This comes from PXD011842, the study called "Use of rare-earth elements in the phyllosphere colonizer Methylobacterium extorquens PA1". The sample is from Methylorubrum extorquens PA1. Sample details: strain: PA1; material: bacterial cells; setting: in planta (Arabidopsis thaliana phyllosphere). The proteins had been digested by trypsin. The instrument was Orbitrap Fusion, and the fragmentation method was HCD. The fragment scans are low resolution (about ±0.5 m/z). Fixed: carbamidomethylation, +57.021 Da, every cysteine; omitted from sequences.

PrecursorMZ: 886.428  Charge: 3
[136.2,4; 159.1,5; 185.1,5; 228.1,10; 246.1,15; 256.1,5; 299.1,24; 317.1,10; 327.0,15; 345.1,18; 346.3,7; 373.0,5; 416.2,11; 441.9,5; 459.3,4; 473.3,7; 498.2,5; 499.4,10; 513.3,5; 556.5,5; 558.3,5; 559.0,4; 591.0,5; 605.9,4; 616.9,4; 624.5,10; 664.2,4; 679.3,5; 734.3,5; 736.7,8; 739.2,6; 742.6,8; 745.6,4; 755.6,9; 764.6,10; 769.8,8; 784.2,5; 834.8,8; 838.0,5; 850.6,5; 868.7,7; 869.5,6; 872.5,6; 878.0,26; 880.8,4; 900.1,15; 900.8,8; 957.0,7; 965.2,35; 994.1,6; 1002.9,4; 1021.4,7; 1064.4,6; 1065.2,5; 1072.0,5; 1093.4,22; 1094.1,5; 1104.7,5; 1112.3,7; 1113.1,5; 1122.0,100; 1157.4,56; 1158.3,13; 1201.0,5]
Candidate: [Carbamyl]-DSVAGGSIESVEATEAETPPENLRR
Assignment confidence: medium, 80%
Explained peaks:
[136.2,4 unknown; 159.1,5 b1; 185.1,5 unknown; 228.1,10 b2-H2O; 246.1,15 b2; 256.1,5 unknown; 299.1,24 unknown; 317.1,10 a3; 327.0,15 b3-H2O; 345.1,18 b3; 346.3,7 unknown; 373.0,5 unknown; 416.2,11 b4; 441.9,5 unknown; 459.3,4 unknown; 473.3,7 b5; 498.2,5 unknown; 499.4,10 unknown; 513.3,5 unknown; 556.5,5 y9(2+); 558.3,5 y4; 559.0,4 unknown; 591.0,5 unknown; 605.9,4 unknown; 616.9,4 unknown; 624.5,10 unknown; 664.2,4 unknown; 679.3,5 unknown; 734.3,5 unknown; 736.7,8 unknown; 739.2,6 unknown; 742.6,8 y13(2+); 745.6,4 unknown; 755.6,9 unknown; 764.6,10 unknown; 769.8,8 unknown; 784.2,5 unknown; 834.8,8 unknown; 838.0,5 unknown; 850.6,5 unknown; 868.7,7 unknown; 869.5,6 unknown; 872.5,6 unknown; 878.0,26 unknown; 880.8,4 unknown; 900.1,15 y16(2+); 900.8,8 unknown; 957.0,7 unknown; 965.2,35 unknown; 994.1,6 unknown; 1002.9,4 unknown; 1021.4,7 y18(2+); 1064.4,6 unknown; 1065.2,5 unknown; 1072.0,5 unknown; 1093.4,22 y20(2+); 1094.1,5 unknown; 1104.7,5 unknown; 1112.3,7 unknown; 1113.1,5 unknown; 1122.0,100 y21(2+); 1157.4,56 y22(2+); 1158.3,13 unknown; 1201.0,5 unknown]